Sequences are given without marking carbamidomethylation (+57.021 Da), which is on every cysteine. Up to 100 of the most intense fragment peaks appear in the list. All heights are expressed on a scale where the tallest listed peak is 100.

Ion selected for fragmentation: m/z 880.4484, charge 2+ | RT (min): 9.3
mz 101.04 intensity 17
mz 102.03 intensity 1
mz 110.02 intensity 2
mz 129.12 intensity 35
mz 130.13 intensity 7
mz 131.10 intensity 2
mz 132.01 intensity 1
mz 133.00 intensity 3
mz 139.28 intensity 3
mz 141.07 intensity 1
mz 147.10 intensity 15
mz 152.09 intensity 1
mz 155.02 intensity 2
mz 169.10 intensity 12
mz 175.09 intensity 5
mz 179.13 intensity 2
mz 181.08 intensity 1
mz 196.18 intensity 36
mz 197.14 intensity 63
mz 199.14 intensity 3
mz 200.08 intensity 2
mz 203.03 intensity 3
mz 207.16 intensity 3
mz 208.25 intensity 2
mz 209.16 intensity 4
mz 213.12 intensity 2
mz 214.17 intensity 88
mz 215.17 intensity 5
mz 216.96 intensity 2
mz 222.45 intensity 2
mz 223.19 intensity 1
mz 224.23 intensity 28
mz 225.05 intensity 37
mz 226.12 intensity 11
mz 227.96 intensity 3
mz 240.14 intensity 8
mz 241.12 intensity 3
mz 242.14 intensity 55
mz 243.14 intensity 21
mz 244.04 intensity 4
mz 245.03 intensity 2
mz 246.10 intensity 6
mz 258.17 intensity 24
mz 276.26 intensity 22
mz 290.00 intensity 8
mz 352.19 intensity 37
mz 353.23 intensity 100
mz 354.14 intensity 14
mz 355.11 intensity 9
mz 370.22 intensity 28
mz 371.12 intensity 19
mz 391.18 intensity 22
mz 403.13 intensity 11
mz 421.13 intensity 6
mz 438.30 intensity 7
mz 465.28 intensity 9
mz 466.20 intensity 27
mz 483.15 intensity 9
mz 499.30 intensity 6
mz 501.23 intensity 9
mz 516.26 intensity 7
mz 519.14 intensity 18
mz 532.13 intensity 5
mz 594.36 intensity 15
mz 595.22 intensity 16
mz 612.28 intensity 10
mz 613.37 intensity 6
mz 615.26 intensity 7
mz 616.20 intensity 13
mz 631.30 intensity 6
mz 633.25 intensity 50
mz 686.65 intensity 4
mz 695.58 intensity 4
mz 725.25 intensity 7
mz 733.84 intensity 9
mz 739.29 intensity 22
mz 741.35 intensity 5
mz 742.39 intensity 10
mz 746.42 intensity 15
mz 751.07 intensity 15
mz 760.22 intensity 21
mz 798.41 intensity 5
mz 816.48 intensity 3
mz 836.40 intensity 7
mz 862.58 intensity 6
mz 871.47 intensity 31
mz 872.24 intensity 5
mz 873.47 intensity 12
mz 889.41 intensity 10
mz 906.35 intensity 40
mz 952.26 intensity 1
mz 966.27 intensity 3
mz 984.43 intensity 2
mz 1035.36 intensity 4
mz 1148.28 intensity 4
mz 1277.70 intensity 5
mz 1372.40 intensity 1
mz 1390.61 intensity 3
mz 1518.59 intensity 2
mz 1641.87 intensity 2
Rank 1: QIQLELECINKDEK (high, 99%)
Formula: C74H126N20O27S
Calculated monoisotopic mass: 1758.8822 Da
Backbone bonds with an ion: 13 of 13
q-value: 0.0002
Observed mass: 1758.882 Da
Residues the ladder does not order: none
Explained peaks: a1 (101.04), y1-H2O (129.12), y1 (147.10), a2 (214.17), b2-H2O (224.23), b2-NH3 (225.05), b2 (242.14), y2-H2O (258.17), y2 (276.26), b3-H2O (352.19), b3-NH3 (353.23), b3-NH3 isotope (354.14), b3 (370.22), y3 (391.18), b4-H2O (465.28), b4-NH3 (466.20), b4 (483.15), y4-H2O (501.23), y4 (519.14), b5-H2O (594.36), b5-NH3 (595.22), b5 (612.28), y5-H2O (615.26), y5-NH3 (616.20), y5 (633.25), y6 (746.42), y12-H2O++ (751.07), y13++ (816.48), b7-H2O (836.40), precursor-H2O++ (871.47), y7-NH3 (889.41), y7 (906.35), y8 (1035.36), y10 (1277.70), y11 (1390.61)

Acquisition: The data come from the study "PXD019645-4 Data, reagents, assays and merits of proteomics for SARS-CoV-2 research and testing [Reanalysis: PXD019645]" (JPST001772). The digestion used trypsin. Source instrument: Orbitrap Fusion Lumos. The fragment scans are low resolution (about ±0.5 m/z).